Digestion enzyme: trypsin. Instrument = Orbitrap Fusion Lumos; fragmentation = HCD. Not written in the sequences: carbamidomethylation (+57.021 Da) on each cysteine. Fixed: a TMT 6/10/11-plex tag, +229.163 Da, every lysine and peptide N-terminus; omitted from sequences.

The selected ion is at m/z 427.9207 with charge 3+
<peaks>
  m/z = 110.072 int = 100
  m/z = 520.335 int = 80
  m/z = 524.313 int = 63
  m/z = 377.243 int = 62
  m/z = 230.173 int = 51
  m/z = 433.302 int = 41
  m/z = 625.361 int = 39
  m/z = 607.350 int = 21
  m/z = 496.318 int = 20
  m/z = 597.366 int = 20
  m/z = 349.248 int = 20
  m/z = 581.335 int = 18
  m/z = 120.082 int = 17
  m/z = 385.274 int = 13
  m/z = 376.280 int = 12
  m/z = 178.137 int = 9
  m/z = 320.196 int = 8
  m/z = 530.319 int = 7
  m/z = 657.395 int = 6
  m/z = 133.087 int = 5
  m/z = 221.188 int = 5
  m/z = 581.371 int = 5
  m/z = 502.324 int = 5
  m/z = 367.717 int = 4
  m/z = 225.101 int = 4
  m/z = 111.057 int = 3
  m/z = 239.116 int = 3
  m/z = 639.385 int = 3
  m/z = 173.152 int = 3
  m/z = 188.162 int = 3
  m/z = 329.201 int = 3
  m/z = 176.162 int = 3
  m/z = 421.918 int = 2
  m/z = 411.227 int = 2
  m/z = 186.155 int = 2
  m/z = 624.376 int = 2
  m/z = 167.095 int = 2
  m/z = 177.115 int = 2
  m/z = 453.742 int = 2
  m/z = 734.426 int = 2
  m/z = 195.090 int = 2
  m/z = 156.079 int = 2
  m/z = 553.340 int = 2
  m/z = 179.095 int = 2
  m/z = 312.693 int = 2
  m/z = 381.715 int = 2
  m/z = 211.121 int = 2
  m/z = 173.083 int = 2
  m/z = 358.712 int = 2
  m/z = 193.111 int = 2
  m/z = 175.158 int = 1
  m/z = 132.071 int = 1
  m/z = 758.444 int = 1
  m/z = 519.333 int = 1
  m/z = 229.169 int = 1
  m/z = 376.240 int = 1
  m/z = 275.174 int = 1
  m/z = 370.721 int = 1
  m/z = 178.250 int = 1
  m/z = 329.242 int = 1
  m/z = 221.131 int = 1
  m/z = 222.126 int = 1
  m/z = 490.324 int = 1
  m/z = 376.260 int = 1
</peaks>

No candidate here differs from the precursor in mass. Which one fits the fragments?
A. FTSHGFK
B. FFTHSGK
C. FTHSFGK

The peptide is FFTHSGK (B).

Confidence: 99%
Fragment annotation: y1+ (376.280), y2+ (433.302), y3+ (520.335), y4+ (657.395), y4++ (329.201), y5+ (758.444), b1+ (377.243), b2+ (524.313), b3+ (625.361), b4++ (381.715), b6++ (453.742), y3-H2O+ (502.324), y4-H2O+ (639.385), y4-H2O++ (320.196), y5-H2O++ (370.721), b3-H2O+ (607.350), a1+ (349.248), a2+ (496.318), a3+ (597.366), precursor-H2O+++ (421.918), int(TH-CO) (211.121), int(HS) (225.101), int(TH) (239.116), imm(H) (110.072), imm(F) (120.082), intact tag (230.173)